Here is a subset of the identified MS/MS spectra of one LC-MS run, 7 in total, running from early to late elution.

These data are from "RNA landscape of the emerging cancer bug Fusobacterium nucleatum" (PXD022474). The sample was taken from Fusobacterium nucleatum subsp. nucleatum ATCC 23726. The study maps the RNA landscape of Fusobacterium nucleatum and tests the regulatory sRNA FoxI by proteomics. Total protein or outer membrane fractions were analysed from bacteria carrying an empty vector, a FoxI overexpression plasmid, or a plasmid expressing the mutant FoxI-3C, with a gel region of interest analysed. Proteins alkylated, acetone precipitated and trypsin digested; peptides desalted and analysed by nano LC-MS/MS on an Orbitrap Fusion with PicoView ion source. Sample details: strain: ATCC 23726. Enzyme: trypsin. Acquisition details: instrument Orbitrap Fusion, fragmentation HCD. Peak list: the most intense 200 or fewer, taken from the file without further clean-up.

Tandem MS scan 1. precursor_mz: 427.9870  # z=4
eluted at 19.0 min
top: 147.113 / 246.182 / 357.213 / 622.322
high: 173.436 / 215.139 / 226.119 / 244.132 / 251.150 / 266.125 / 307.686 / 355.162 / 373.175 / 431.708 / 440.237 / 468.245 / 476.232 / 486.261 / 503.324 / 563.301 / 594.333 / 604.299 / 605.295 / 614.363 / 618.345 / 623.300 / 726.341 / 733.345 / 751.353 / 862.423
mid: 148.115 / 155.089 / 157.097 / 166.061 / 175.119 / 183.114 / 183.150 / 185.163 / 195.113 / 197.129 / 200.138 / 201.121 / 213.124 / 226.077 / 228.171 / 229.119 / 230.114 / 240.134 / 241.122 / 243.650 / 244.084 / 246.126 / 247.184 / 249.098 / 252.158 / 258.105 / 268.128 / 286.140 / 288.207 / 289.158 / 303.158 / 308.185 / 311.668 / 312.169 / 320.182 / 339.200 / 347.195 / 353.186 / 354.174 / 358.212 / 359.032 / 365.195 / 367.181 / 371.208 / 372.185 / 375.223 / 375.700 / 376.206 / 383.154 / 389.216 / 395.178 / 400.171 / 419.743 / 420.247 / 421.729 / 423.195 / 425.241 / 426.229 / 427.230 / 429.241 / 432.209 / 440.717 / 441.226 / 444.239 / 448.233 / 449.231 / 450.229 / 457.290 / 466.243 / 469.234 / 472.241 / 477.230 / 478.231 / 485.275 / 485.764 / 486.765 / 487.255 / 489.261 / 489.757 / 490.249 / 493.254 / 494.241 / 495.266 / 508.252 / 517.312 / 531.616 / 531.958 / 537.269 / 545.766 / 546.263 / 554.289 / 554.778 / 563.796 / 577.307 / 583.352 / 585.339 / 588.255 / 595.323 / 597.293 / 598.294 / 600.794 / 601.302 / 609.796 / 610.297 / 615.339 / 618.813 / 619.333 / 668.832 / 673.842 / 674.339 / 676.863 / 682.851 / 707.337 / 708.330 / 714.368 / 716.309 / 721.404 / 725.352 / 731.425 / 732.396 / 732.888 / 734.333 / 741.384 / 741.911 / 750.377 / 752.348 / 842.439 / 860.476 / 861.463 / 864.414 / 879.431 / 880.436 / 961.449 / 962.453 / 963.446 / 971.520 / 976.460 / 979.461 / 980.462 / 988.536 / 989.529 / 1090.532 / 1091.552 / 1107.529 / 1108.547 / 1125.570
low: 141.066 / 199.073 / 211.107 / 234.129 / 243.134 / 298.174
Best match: VKENLHQEIDKEVK
Certainty: 0.99
Share of listed intensity explained: 30%
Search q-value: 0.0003
Measured neutral mass: 1707.919 Da
Matched peaks: y1 147.113, y1 isotope 148.115, b2 228.171, y4-NH3 2+ 243.650, y2 246.182, y2 isotope 247.184, b3-H2O 339.200, internal DKE-H2O 355.162, b3 357.213, internal NLH 365.195, internal DKE 373.175, y3 375.223, y7-H2O 2+ 421.729, b7 2+ 425.241, internal DKEV 472.241, internal KENL 485.275, y8-H2O 2+ 485.764, y8-NH3 2+ 486.261, y8-NH3 2+ isotope 486.765, b8 2+ 489.757, internal NLHQ 493.254, internal ENLH 494.241, y4 503.324, internal LHQE 508.252, y9-H2O 2+ 554.289, y9-NH3 2+ 554.778, y9 2+ 563.301, y5 618.345, y11 2+ 676.863, b6 721.404, y6 731.425, y12 2+ 741.384, y7 860.476, y8-NH3 971.520, y8 988.536, y9-NH3 1108.547

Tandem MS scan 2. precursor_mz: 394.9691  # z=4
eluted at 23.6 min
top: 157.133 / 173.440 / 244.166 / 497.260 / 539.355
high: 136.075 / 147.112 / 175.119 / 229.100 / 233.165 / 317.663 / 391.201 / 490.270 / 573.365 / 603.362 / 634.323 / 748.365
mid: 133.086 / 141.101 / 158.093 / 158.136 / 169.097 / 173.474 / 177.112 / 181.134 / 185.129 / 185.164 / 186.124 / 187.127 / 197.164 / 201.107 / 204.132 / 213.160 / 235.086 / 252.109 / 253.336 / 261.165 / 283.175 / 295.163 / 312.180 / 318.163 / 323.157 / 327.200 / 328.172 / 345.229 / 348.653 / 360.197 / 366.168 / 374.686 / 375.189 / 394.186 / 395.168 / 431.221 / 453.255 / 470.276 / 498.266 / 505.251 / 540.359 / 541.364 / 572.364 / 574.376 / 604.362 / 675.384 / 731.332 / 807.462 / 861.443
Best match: KIPMVFLNHGQHR
Certainty: 0.99
Share of listed intensity explained: 27%
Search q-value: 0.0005
Measured neutral mass: 1575.847 Da
Matched peaks: y1-NH3 158.093, y1 175.119, y2 312.180, y5 2+ 317.663, y5 2+ isotope 318.163, internal PMV 328.172, y6-NH3 2+ 366.168, y6 2+ 374.686, y6 2+ isotope 375.189, y7 2+ 431.221, b4-NH3 453.255, b4 470.276, y4 497.260, y4 isotope 498.266, y5 634.323, y6-NH3 731.332, y6 748.365, y7 861.443

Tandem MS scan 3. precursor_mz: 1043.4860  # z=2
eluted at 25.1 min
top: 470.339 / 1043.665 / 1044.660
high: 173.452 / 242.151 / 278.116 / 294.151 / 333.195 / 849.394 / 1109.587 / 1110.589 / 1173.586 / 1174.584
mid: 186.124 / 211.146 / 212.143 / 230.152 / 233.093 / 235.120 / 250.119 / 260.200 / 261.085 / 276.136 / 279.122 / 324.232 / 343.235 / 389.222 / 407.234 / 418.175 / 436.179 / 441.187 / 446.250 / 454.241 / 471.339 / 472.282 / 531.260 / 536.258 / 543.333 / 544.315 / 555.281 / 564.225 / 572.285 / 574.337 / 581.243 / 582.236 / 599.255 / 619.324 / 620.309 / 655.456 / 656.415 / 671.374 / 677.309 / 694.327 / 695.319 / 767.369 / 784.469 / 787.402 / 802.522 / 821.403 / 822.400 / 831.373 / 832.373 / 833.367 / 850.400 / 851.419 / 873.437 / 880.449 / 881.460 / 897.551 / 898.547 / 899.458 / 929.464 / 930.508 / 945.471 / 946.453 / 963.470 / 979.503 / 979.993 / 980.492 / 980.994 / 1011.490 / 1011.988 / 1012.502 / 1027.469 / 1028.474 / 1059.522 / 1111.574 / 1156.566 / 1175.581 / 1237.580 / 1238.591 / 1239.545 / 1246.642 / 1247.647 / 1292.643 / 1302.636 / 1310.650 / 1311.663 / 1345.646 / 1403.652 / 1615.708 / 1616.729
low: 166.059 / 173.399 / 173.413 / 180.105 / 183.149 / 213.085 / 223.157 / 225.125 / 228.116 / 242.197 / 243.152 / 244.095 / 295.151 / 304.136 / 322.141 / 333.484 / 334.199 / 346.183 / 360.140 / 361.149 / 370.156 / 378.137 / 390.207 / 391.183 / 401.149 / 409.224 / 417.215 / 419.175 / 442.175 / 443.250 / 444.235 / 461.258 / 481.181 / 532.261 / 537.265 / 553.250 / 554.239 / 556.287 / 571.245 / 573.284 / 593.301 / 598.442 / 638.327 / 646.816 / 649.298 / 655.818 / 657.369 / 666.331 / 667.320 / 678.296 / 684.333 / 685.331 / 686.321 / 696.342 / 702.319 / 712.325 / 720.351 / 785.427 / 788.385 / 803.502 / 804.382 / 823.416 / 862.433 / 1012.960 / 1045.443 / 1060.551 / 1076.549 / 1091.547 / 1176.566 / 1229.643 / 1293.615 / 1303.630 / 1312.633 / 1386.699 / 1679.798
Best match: YNYGTIHPINETM[+15.9949]ELM[+15.9949]K
Certainty: 0.99
Share of listed intensity explained: 34%
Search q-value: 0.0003
Measured neutral mass: 2084.957 Da
Matched peaks: y2-CH4SO 230.152, a2 250.119, b2-NH3 261.085, b2 278.116, b2 isotope 279.122, y2 294.151, y2 isotope 295.151, internal YGT 322.141, y3-CH4SO 343.235, internal ETM[+15.9949] 378.137, y3-H2O 389.222, y3-NH3 390.207, y3 407.234, internal GTIH 409.224, b3 441.187, y4-CH4SO 472.282, b4-NH3 481.181, internal PINET 555.281, internal PINET isotope 556.287, b5-H2O 581.243, b5 599.255, b6-H2O 694.327, b6-NH3 695.319, internal PINETM[+15.9949] 702.319, b6 712.325, a7 821.403, a7 isotope 822.400, y14 2+ 823.416, b7-H2O 831.373, b7-H2O isotope 832.373, b7 849.394, b7 isotope 850.400, b8 946.453, p-CH4SO 2+ 1011.490, p-CH4SO 2+ isotope 1011.988, y8 1027.469, y8 isotope 1028.474, b9 1059.522, b10-NH3 1156.566, b10 1173.586, b10 isotope 1174.584, b10 2nd isotope 1175.581, y10 1237.580, y10 isotope 1238.591, b11 1302.636, b11 isotope 1303.630, y11-CH4SO 1310.650, y11-CH4SO isotope 1311.663, b12 1403.652

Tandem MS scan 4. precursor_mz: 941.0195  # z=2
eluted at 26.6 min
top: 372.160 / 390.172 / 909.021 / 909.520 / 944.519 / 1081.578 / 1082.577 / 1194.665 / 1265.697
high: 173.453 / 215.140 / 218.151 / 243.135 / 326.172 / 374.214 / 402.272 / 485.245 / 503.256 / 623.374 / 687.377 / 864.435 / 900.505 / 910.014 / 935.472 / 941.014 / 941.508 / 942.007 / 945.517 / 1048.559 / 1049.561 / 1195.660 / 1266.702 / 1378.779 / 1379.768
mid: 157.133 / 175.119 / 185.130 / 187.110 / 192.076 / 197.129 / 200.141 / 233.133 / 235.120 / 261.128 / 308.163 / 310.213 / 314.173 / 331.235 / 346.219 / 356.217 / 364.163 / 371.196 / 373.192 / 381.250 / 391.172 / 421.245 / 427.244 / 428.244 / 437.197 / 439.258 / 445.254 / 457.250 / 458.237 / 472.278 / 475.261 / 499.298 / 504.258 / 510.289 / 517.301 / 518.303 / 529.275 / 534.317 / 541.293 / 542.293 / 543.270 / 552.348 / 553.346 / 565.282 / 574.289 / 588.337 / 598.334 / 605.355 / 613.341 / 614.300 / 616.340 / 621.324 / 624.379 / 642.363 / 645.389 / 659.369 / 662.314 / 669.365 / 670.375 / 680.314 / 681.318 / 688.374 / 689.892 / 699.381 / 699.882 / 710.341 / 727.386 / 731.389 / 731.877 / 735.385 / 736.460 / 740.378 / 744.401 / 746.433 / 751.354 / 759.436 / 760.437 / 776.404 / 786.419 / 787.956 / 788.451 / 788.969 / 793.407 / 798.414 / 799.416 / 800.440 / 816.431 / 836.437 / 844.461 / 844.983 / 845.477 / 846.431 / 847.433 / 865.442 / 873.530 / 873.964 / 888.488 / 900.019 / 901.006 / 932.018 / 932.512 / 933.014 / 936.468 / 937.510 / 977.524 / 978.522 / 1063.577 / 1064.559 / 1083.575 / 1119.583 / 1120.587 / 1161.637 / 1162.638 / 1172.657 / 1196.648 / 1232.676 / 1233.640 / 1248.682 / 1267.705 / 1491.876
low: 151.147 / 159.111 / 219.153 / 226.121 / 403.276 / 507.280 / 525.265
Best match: ELM[+15.9949]LLALHGQNKDALAK
Certainty: 0.99
Share of listed intensity explained: 63%
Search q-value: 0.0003
Measured neutral mass: 1880.024 Da
Matched peaks: internal LA-CO 157.133, internal LA 185.130, y2-H2O 200.141, a2 215.140, y2 218.151, y2 isotope 219.153, internal LM[+15.9949]-CO 233.133, b2 243.135, internal LM[+15.9949] 261.128, b3-CH4SO 326.172, y3 331.235, internal DALA 371.196, b3-H2O 372.160, internal LM[+15.9949]L 374.214, b3 390.172, b3 isotope 391.172, y4 402.272, y4 isotope 403.276, b4-CH4SO 439.258, a4 475.261, b4-H2O 485.245, b4 503.256, b4 isotope 504.258, y5 517.301, y5 isotope 518.303, y10 2+ 541.293, b5-H2O 598.334, b5 616.340, b6-CH4SO 623.374, b6-CH4SO isotope 624.379, y6 645.389, b6-H2O 669.365, b6 687.377, b6 isotope 688.374, y13 2+ 689.892, b13-H2O 2+ 731.389, b13-NH3 2+ 731.877, b7-CH4SO 736.460, b13 2+ 740.378, y14 2+ 746.433, y7 759.436, y7 isotope 760.437, p-CH4SO 2+ 909.021, a8 909.520, p-H2O 2+ 932.018, p-H2O 2+ isotope 932.512, p-H2O 2+ 2nd isotope 933.014, b8 937.510, p 2+ 941.014, p 2+ isotope 941.508, p 2+ 2nd isotope 942.007, y9 944.519, y9 isotope 945.517, y10-H2O 1063.577, y10-NH3 1064.559, y10 1081.578, y10 isotope 1082.577, y10 2nd isotope 1083.575, y11 1194.665, y11 isotope 1195.660, y12-NH3 1248.682, y12 1265.697, y12 isotope 1266.702, y12 2nd isotope 1267.705, y13 1378.779, y14 1491.876

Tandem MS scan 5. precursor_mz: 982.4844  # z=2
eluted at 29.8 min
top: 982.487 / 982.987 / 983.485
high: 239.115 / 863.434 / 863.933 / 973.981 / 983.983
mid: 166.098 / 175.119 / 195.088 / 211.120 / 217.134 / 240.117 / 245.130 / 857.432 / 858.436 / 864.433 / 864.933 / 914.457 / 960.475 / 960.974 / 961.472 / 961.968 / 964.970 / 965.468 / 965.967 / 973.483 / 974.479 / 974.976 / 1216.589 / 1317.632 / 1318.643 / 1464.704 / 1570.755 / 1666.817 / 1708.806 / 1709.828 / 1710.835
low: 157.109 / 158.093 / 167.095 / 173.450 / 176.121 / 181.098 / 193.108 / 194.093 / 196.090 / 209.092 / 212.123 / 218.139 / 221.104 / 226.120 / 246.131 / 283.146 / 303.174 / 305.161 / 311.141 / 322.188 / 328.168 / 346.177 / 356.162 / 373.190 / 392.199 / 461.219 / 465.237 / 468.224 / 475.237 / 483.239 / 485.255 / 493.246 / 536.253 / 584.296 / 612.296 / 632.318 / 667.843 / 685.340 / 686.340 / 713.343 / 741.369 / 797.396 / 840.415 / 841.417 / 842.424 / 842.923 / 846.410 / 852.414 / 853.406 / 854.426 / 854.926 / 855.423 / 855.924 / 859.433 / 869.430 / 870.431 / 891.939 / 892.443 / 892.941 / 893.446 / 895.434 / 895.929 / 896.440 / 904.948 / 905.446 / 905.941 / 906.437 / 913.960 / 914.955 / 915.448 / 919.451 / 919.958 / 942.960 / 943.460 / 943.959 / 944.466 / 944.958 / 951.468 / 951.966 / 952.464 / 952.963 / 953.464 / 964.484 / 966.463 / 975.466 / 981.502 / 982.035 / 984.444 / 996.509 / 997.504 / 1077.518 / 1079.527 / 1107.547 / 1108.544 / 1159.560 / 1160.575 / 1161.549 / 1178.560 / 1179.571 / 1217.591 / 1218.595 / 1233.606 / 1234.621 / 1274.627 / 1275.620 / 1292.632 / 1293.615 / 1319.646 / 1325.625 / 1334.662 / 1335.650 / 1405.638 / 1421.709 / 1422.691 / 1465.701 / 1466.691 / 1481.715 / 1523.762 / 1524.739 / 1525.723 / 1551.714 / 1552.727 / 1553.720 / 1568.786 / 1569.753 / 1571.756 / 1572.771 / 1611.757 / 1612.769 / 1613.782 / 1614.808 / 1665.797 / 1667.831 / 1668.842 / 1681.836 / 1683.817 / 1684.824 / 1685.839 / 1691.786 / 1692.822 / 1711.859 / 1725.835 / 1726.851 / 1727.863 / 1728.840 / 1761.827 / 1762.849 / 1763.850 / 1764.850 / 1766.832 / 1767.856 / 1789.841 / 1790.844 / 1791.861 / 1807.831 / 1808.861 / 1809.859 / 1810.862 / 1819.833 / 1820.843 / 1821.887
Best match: HTPFFTGYRPQFYFR
Certainty: 0.99
Share of listed intensity explained: 69%
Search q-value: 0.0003
Measured neutral mass: 1962.954 Da
Matched peaks: y1-H2O 157.109, y1-NH3 158.093, y1 175.119, y1 isotope 176.121, a2 211.120, a2 isotope 212.123, internal PF-CO 217.134, internal PF-CO isotope 218.139, b2-H2O 221.104, internal PQ 226.120, b2 239.115, b2 isotope 240.117, internal PF 245.130, internal PF isotope 246.131, internal FY-CO 283.146, y2-NH3 305.161, internal FY 311.141, y2 322.188, internal TPF-H2O 328.168, internal TPF 346.177, internal PQF 373.190, internal PFF 392.199, y3-NH3 468.224, b4 483.239, y3 485.255, internal TPFF 493.246, internal PQFY 536.253, b5-H2O 612.296, y4 632.318, y10 2+ 667.843, b6-H2O 713.343, y11 2+ 741.369, y6-NH3 840.415, y13-H2O 2+ 854.426, y13-NH3 2+ 854.926, y13-NH3 2+ isotope 855.423, y13-NH3 2+ 2nd isotope 855.924, y6 857.432, y6 isotope 858.436, y6 2nd isotope 859.433, y13 2+ 863.434, y13 2+ isotope 863.933, y13 2+ 2nd isotope 864.433, y13 2+ 3rd isotope 864.933, b14 2+ 895.434, b14 2+ isotope 895.929, y14-H2O 2+ 904.948, y14-NH3 2+ 905.446, y14-NH3 2+ isotope 905.941, y14-NH3 2+ 2nd isotope 906.437, y14 2+ 913.960, y14 2+ isotope 914.457, y14 2+ 2nd isotope 914.955, p-H2O 2+ 973.483, p-NH3 2+ 973.981, p-NH3 2+ isotope 974.479, p-NH3 2+ 2nd isotope 974.976, p 2+ 982.487, p 2+ isotope 982.987, p 2+ 2nd isotope 983.485, p 2+ 3rd isotope 983.983, y7-NH3 996.509, y7-NH3 isotope 997.504, b9 1107.547, b9 isotope 1108.544, y8-NH3 1159.560, y9-NH3 1216.589, y9-NH3 isotope 1217.591, y9-NH3 2nd isotope 1218.595, y9 1233.606, y10-NH3 1317.632, y10-NH3 isotope 1318.643, y10-NH3 2nd isotope 1319.646, y10 1334.662, y11-NH3 1464.704, y11-NH3 isotope 1465.701, y11 1481.715, y12-NH3 1611.757, y12-NH3 isotope 1612.769, y12-NH3 2nd isotope 1613.782, y13-NH3 1708.806, y13 1725.835, y13 isotope 1726.851, y13 2nd isotope 1727.863, b14 1789.841, b14 isotope 1790.844, b14 2nd isotope 1791.861, y14-H2O 1808.861, y14-H2O isotope 1809.859, y14-H2O 2nd isotope 1810.862

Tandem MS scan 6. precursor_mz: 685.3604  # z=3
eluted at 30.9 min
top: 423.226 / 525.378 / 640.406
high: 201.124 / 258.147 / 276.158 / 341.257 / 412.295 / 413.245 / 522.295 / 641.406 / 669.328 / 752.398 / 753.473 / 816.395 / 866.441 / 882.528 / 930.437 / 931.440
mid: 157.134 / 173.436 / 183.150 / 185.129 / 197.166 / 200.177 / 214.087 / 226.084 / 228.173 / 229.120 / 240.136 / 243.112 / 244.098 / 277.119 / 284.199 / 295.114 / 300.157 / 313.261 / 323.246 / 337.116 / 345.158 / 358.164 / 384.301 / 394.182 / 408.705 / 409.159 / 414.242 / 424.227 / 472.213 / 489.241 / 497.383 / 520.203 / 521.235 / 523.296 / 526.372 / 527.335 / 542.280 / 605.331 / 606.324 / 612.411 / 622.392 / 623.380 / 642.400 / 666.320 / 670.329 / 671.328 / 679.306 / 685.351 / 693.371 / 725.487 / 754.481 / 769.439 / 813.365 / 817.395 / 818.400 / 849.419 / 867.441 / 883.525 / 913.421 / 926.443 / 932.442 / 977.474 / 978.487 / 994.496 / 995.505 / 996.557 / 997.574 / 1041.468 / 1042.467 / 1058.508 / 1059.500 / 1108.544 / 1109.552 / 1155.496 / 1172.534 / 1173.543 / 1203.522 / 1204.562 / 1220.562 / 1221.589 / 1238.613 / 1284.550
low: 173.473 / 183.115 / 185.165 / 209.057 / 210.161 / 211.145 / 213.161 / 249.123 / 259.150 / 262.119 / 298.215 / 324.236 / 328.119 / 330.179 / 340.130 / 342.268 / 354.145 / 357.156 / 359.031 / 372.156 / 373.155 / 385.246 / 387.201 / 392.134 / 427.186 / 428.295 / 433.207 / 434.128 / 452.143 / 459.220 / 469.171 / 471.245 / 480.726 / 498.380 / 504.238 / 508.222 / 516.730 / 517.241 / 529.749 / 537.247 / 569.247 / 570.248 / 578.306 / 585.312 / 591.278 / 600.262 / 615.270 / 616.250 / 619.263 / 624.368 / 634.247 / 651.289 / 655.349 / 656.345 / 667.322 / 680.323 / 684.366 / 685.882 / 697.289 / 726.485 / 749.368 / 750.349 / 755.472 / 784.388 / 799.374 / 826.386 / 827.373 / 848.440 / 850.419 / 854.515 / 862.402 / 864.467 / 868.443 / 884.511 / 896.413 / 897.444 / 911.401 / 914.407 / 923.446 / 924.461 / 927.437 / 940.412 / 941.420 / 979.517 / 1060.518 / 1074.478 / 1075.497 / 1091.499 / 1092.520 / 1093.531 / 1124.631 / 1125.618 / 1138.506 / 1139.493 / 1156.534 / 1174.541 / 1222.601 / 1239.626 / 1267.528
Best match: KVIAIDIENQNFM[+15.9949]VFEK
Certainty: 0.99
Share of listed intensity explained: 66%
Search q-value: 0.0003
Measured neutral mass: 2053.059 Da
Matched peaks: internal IA-CO 157.134, internal IA 185.129, internal VI-CO 185.165, a2 200.177, internal ID-CO 201.124, b2-H2O 210.161, b2-NH3 211.145, internal VI 213.161, b2 228.173, internal ID 229.120, internal NQ 243.112, internal FE-CO 249.123, y2-H2O 258.147, y2-H2O isotope 259.150, internal NF 262.119, y2 276.158, internal FE 277.119, internal VIA 284.199, internal FM[+15.9949] 295.114, internal IAI 298.215, internal AID 300.157, a3 313.261, b3-H2O 323.246, b3 341.257, internal ENQ-H2O 354.145, internal NQN 357.156, internal DIE 358.164, internal ENQ 372.156, a4 384.301, internal FM[+15.9949]V 394.182, y6 2+ 408.705, b4 412.295, y3 423.226, y3 isotope 424.227, internal IDIE 471.245, a5 497.383, internal NFM[+15.9949]V 508.222, y8-NH3 2+ 521.235, y4 522.295, y4 isotope 523.296, b5 525.378, y8 2+ 529.749, y5-CH4SO 605.331, a6 612.411, b6-H2O 622.392, b6-NH3 623.380, b6 640.406, b6 isotope 641.406, y10 2+ 651.289, y5 669.328, y5 isotope 670.329, y5 2nd isotope 671.328, b12 2+ 693.371, y6-CH4SO 752.398, b7 753.473, b7 isotope 754.481, y6-NH3 799.374, y13-NH3 2+ 813.365, y6 816.395, y6 isotope 817.395, y6 2nd isotope 818.400, y7-CH4SO 866.441, y7-CH4SO isotope 867.441, y7-CH4SO 2nd isotope 868.443, b8 882.528, b8 isotope 883.525, y7-NH3 913.421, y7 930.437, y7 isotope 931.440, y7 2nd isotope 932.442, b9 996.557, y8-NH3 1041.468, y8-NH3 isotope 1042.467, y8 1058.508, y9-CH4SO 1108.544, y9-CH4SO isotope 1109.552, b10 1124.631, y9-NH3 1155.496, y9 1172.534, y9 isotope 1173.543, y9 2nd isotope 1174.541, y10-NH3 1284.550

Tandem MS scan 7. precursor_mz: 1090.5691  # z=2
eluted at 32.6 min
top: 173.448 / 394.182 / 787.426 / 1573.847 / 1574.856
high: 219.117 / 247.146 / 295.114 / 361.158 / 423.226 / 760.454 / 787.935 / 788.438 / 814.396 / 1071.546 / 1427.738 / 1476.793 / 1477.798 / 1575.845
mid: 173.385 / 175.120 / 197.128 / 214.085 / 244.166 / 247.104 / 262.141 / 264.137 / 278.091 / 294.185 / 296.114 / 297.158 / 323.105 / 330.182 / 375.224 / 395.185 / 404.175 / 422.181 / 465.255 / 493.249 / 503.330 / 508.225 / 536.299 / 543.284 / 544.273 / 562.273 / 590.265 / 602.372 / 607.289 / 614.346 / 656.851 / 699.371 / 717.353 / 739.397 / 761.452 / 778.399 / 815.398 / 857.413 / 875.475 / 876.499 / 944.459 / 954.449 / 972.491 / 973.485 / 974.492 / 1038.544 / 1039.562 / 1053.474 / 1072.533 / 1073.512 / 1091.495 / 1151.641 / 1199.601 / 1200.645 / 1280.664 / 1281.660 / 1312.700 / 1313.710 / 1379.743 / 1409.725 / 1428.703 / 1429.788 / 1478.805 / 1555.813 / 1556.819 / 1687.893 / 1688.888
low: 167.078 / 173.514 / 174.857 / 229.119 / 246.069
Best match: VFM[+15.9949]VNPPVELYDSAVKLDK
Certainty: 0.99
Share of listed intensity explained: 51%
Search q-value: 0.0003
Measured neutral mass: 2179.124 Da
Matched peaks: internal PV 197.128, internal VE 229.119, b2 247.146, y2 262.141, internal FM[+15.9949] 295.114, b3-CH4SO 330.182, y3 375.224, b3 394.182, b3 isotope 395.185, internal PPVE 423.226, a4 465.255, b4 493.249, internal FM[+15.9949]VN 508.225, b5-NH3 590.265, b5 607.289, internal PPVELY 699.371, y7 760.454, y7 isotope 761.452, y14 2+ 787.426, y8 875.475, y9 1038.544, y10 1151.641, y11 1280.664, y11 isotope 1281.660, y12 1379.743, y13 1476.793, y13 isotope 1477.798, y13 2nd isotope 1478.805, y14-H2O 1555.813, y14-H2O isotope 1556.819, y14 1573.847, y14 isotope 1574.856, y15 1687.893, y15 isotope 1688.888